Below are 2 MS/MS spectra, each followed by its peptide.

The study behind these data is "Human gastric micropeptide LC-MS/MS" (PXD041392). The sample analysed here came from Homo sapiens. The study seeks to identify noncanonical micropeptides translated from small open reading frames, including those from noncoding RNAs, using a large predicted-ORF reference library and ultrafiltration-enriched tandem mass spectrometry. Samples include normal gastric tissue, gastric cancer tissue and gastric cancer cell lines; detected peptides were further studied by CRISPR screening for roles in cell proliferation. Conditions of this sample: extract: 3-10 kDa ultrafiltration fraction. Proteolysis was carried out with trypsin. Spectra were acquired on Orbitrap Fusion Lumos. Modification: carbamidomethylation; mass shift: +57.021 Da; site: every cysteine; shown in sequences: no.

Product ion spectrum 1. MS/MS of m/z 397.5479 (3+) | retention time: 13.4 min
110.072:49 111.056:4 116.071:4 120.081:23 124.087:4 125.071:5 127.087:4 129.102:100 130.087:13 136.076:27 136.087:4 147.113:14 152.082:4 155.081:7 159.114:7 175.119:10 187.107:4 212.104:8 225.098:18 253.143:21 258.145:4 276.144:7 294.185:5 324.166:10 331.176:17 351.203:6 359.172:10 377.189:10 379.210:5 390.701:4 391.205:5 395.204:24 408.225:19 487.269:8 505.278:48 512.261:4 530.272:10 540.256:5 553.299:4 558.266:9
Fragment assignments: y1 +K 147.113, y2 +F 294.185, y3 +G 351.203, y4 +G 408.225, y5 +P 505.278, y5++ 253.143, b2 +HS 225.098, b3 +V 324.166, b4 +A 395.204, b5 +Y 558.266, y1-H2O 129.102, y1-NH3 130.087, b4-H2O 377.189, b5-H2O 540.256, a5 530.272, int(PG-CO) 127.087, int(PG) 155.081, int(SV-CO) 159.114, int(SV) 187.107, int(PGG) 212.104, int(SVA) 258.145, int(PGGF) 359.172, immonium H 110.072, immonium F 120.081, immonium Y 136.076
Proposed peptide: HSVAYKPGGFK
Probability: 99%
Precursor mass error: -2.1 ppm | Intensity explained: 84% | Backbone bonds with an ion: 9 of 10

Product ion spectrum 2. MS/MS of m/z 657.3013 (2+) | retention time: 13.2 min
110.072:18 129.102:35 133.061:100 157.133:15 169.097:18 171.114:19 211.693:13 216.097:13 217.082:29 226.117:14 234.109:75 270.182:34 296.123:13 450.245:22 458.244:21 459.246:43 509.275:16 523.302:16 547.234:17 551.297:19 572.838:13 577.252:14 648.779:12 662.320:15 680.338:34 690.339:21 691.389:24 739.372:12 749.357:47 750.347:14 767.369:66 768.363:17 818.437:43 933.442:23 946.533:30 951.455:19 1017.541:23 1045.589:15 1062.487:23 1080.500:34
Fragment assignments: y1 +N 133.061, y2 +T 234.109, y5 +PSE 547.234, b4 450.245, b5 +T 551.297, b6 +E 680.338, b7 +S 767.369, b9 +PS 951.455, b10 +E 1080.500, y2-H2O 216.097, y2-NH3 217.082, b6-H2O 662.320, b7-H2O 749.357, b7-NH3 750.347, b9-H2O 933.442, b10-H2O 1062.487, a2 157.133, a5 523.302, a7 739.372, immonium H 110.072
Proposed peptide: ALQHTESPSETN
Probability: 99%
Precursor mass error: -1.1 ppm | Intensity explained: 58% | Backbone bonds with an ion: 7 of 11